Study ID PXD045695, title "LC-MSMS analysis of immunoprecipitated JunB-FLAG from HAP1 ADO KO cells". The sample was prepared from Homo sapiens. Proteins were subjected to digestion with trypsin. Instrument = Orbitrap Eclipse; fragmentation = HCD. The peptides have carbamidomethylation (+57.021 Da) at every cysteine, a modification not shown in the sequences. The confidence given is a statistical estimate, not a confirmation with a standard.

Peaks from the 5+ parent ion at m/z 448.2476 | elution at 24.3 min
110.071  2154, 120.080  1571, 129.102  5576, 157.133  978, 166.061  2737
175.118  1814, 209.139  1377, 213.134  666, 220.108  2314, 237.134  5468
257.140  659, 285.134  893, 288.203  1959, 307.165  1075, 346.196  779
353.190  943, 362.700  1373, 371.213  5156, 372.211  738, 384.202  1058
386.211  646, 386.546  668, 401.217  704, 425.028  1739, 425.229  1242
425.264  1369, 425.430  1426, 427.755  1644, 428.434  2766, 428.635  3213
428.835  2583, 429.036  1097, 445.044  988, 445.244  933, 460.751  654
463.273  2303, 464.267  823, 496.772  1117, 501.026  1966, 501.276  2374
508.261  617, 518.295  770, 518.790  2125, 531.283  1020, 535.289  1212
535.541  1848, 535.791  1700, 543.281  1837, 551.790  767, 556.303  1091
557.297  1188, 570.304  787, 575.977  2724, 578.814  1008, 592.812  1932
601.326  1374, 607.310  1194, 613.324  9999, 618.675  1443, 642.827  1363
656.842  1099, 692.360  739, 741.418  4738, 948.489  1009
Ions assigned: 175.118 is y1 +R; 288.203 is y2 +I; 425.264 is y3 +H; 213.134 is y3^2+; 556.303 is y4 +M; 613.324 is y5 +G; 307.165 is y5^2+; 741.418 is y6 +K; 371.213 is y6^2+; 427.755 is y7^2+ +I; 463.273 is y8^2+ +A; 575.977 is y15^3+; 618.675 is y16^3+ +K; 428.434 is y18^5+ +HF; 237.134 is b2 +VH; 384.202 is b3 +F; 557.297 is b9^2+; 592.812 is b10^2+ +A; 656.842 is b11^2+ +Q; 692.360 is b12^2+ +A; 362.700 is y6-NH3^2+; 518.790 is y9-NH3^2+; 209.139 is a2; 257.140 is int. HF-CO; 285.134 is int. HF; 110.071 is imm H; 120.080 is imm F; 428.635 is y18^5+ isotope; 428.835 is y18^5+ 2nd isotope; 429.036 is y18^5+ 3rd isotope
Best candidate: VHFKNTRETAQAIKGMHIR
Match probability: 0.99
Molecular formula: C97H161N33O26S
Calculated monoisotopic mass: 2236.2011 Da
Precursor mass error: +0.2 ppm
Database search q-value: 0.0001
Source protein: Large ribosomal subunit protein uL22 (RPL17, P18621)
Residues: 24-42
Residues the ladder does not order: N5-T9